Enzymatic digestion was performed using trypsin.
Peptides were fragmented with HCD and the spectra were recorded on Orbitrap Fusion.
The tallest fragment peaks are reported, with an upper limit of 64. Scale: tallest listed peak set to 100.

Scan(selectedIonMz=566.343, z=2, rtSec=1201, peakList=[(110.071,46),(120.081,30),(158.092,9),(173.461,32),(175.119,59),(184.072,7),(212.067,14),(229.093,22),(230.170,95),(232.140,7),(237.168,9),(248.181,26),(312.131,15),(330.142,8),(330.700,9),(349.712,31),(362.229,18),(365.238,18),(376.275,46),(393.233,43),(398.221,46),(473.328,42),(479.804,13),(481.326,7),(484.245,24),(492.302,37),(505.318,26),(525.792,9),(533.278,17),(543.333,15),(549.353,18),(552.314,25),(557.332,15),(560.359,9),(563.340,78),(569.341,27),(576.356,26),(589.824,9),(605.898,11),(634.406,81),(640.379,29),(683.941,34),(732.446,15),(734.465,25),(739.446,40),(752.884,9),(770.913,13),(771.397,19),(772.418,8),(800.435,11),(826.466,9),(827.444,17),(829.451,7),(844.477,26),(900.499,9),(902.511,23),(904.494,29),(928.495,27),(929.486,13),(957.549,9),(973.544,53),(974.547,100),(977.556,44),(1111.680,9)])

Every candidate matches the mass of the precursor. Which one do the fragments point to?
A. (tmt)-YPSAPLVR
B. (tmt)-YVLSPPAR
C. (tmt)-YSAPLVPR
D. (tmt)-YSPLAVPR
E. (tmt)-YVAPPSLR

Option E.

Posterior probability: 99%
Assignments:
mz,ion
175.12,y1
569.34,y5
640.38,y6
739.45,y7
393.23,b1
492.30,b2
563.34,b3
844.48,b6
158.09,y1-NH3
552.31,y5-NH3
826.47,b6-H2O
365.24,a1
557.33,parent-H2O++
230.17,tag ion